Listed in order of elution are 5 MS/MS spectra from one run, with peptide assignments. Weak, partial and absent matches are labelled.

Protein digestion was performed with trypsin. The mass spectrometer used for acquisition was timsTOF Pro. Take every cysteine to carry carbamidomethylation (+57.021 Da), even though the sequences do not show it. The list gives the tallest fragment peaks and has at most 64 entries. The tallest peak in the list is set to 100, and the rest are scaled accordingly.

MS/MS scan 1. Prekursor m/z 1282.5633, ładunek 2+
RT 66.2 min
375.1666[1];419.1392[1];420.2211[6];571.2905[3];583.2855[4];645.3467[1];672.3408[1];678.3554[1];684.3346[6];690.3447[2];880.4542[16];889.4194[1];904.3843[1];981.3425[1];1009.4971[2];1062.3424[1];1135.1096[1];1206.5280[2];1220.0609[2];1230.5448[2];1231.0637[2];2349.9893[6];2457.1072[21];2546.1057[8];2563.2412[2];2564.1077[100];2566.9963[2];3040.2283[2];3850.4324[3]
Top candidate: TSCTLTCEVDTTDAEPVTYSWK
Confidence: tentative
Runners-up: none found
Peak assignments: 420.2211 y3 +SWK; 583.2855 y4 +Y; 684.3346 y5 +T; 880.4542 y7 +PV; 1009.4971 y8 +E; 2564.1077 precursor

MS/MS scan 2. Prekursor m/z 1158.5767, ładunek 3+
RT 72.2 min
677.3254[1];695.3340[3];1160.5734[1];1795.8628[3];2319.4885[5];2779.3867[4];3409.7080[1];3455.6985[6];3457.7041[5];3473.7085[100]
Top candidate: EHLESVPVSTTVTQAVPAPTNLNFGGVGPDHM[+15.9949]R
Confidence: tentative
Runners-up: none found
Peak assignments: 1795.8628 y17; 2779.3867 y27; 695.3340 b6; 677.3254 b6-18; 3473.7085 precursor

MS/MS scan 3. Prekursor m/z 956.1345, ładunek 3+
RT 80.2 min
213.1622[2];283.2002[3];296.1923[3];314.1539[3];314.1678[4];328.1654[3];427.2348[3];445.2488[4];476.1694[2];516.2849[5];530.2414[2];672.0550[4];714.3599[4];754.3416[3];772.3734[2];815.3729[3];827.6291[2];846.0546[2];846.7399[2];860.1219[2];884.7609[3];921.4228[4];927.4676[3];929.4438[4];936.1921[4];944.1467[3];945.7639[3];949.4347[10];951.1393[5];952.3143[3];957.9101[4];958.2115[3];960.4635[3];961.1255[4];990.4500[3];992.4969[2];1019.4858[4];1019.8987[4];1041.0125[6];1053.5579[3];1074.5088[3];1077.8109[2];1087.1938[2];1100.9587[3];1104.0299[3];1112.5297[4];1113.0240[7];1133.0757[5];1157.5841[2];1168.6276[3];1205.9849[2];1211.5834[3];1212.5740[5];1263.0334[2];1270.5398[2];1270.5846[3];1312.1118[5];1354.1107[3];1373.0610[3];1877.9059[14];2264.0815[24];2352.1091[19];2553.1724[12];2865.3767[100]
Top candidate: ITVMASGESLPIVMDTVDSSTGHYTVR
Confidence: tentative
Runners-up: none found
Peak assignments: 1877.9059 y17; 1104.0299 y20(2+) +ESL; 2264.0815 y21 +G; 1211.5834 y23(2+) +AS; 2553.1724 y24 +M; 884.7609 y25(3+) +V; 445.2488 b4; 516.2849 b5 +A; 714.3599 y6-18; 296.1923 b3-18; 427.2348 b4-18

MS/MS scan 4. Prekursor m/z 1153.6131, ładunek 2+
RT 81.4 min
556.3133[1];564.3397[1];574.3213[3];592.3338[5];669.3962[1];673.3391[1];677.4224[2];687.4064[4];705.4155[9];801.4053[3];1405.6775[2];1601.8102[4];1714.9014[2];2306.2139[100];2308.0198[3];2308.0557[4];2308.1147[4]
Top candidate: YLTTLIPVGPSSGLSFPTHYR
Confidence: tentative
Runners-up: none found
Peak assignments: 673.3391 y5; 1405.6775 y13; 1601.8102 y15 +PV; 801.4053 y15(2+); 1714.9014 y16 +I; 592.3338 b5; 705.4155 b6 +I; 574.3213 b5-18; 687.4064 b6-18; 564.3397 a5; 677.4224 a6; 2306.2139 precursor

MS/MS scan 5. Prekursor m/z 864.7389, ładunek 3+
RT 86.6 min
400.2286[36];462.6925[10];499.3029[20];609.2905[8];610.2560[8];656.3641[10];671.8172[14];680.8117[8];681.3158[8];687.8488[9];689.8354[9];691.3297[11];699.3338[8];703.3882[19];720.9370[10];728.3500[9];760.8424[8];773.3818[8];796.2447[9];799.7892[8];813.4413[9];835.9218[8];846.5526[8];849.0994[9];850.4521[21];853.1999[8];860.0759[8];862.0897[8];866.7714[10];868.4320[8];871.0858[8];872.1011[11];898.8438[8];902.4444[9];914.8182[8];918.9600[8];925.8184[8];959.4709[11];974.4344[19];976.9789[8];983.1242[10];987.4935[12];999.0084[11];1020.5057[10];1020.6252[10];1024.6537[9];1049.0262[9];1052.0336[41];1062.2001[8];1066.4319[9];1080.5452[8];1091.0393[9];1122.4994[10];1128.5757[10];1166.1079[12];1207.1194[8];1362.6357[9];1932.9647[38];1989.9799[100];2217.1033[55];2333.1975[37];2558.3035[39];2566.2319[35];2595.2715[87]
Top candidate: EEYKEDDIVLFSCNFGFVPAGR
Confidence: tentative
Runners-up: none found
Peak assignments: 400.2286 y4; 499.3029 y5 +V; 703.3882 y7 +GF; 850.4521 y8 +F; 691.3297 b11(2+); 609.2905 b10-17(2+)